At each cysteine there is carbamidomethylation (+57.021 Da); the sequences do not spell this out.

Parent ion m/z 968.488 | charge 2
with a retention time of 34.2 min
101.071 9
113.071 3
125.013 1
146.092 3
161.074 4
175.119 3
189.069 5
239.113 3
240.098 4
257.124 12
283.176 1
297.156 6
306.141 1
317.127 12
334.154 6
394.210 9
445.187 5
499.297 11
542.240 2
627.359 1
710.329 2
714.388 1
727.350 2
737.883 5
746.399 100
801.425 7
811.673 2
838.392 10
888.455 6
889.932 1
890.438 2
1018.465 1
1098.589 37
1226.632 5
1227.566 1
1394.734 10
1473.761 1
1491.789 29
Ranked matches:
1. GMQQPPAQPLSSSQPNLR: almost certain
Modified residues: none | Molecular formula: C81H134N26O27S | Theoretical neutral mass: 1934.9632 Da | Protein match: Trinucleotide repeat-containing gene 6A protein (TNRC6A, Q8NDV7) | Position in protein: 1346-1363 | Taxon: Homo sapiens | Order not shown by the fragments: G1-M2, P6-A7, P9-L10, P15-L17
Labelled peaks: 101.071: imm Q, 161.074: a2, 175.119: y1, 189.069: b2, 257.124: int. QQ, 297.156: int. PAQ, 317.127: b3, 394.210: int. QPPA, 445.187: b4, 499.297: y4, 542.240: b5, 627.359: y5, 710.329: b7, 714.388: y6, 737.883: y14-NH3^2, 746.399: y14^2, 801.425: y7, 838.392: b8, 888.455: y8, 1098.589: y10, 1394.734: y13, 1491.789: y14

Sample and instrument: The sample was sourced from Homo sapiens. Proteins were cut into peptides with trypsin. The fragments were produced by HCD.